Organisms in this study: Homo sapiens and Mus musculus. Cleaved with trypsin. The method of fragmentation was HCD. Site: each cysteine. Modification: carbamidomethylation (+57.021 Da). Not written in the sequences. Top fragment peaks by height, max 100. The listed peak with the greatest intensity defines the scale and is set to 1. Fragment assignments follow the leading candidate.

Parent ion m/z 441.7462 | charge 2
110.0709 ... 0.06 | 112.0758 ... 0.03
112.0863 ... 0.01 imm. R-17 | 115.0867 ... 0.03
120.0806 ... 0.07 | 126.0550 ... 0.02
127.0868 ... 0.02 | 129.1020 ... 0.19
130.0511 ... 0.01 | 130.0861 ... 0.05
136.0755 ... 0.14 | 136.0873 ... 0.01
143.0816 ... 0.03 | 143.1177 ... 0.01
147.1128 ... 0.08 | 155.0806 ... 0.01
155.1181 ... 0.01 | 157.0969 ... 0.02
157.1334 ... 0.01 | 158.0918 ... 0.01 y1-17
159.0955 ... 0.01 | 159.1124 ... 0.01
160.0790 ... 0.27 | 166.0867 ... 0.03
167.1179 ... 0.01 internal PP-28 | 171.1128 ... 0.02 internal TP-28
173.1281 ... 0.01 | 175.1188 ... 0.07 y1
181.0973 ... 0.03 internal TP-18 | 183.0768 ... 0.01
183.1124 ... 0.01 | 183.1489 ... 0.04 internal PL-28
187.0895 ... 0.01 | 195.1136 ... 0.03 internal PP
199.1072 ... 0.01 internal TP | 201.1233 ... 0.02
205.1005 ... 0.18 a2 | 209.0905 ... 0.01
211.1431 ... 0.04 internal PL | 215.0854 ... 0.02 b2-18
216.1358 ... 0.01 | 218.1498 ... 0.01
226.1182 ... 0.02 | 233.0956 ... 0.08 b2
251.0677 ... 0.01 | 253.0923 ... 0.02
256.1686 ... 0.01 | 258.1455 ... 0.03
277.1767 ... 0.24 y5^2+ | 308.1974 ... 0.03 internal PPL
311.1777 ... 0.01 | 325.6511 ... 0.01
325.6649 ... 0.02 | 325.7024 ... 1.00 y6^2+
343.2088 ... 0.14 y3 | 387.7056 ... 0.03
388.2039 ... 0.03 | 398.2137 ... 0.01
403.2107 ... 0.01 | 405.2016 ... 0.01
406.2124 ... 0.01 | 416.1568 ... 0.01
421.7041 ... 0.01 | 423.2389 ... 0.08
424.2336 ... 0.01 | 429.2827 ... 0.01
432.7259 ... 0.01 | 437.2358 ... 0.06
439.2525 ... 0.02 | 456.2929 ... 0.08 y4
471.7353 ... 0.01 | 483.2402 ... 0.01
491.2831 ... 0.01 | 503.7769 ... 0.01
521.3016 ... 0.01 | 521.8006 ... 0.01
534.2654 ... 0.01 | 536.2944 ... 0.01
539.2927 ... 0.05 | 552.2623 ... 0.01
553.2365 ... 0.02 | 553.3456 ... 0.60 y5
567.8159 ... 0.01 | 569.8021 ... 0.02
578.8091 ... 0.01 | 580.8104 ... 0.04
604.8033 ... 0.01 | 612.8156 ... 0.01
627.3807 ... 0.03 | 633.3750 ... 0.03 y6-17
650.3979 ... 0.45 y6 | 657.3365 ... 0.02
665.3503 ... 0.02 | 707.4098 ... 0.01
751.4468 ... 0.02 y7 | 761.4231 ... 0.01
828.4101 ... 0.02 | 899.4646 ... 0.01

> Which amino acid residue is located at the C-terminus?
Arginine (R).

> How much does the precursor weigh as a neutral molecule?
Evaluating 2 × (m/z − 1.00728) gives 881.478 Da.

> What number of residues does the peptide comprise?
8 amino acid residues.

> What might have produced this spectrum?
MTPPLPAR
Confidence in the match: 99%